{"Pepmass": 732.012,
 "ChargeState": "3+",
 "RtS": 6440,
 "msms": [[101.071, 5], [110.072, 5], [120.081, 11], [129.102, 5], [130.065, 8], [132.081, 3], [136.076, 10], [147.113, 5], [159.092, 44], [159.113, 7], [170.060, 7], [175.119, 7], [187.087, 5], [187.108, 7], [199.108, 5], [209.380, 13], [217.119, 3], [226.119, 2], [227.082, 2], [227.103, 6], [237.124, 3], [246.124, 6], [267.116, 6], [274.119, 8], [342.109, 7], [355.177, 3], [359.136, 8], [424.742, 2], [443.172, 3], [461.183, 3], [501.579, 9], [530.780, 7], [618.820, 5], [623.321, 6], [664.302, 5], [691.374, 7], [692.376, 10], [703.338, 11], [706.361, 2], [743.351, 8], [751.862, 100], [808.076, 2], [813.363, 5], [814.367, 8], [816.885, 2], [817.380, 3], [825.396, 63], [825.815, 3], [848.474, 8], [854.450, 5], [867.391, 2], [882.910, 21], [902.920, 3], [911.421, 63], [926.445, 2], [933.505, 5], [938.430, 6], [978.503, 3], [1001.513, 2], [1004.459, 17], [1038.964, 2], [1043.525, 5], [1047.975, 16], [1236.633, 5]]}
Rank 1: VSWGDFPC[+57.0215]GQPDRPGVYTR
Confidence: high
Molecular formula: C97H140N28O29S | Calculated mass: 2193.0062 Da | Backbone bonds with an ion: 12 of 18 | From protein: Kallikrein-13 (KLK13, Q9UKR3) | Species: Homo sapiens | Measured neutral mass: 2193.014 Da | Residues whose order the peaks leave open: G9-Q10, P11-D12, P14-T18
Peak annotations:
immonium Q 101.071
immonium F 120.081
immonium Y 136.076
immonium W 159.092
a2+ 159.113
y1+ 175.119
b2+ 187.108
internal QP 226.119
internal SW-CO 246.124
internal SW 274.119
b3-H2O+ 355.177
internal WGD 359.136
y7++ 424.742
internal PC[+57.0215]GQ 443.172
y9++ 530.780
y11++ 623.321
y6+ 692.376
y12++ 703.338
y13-NH3++ 743.351
y13++ 751.862
y14-NH3++ 816.885
y14-NH3++ 13C 817.380
y14++ 825.396
y7+ 848.474
y15++ 882.910
y16++ 911.421
y17++ 1004.459
y18-H2O++ 1038.964
y9-NH3+ 1043.525
y18++ 1047.975

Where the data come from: Taxon: Homo sapiens. Sample details: material: stimulated saliva; extract: LysC and trypsin digest; method: nano-LC C18 reversed phase, Q Exactive HF, top12 DDA HCD. Fragmentation | HCD.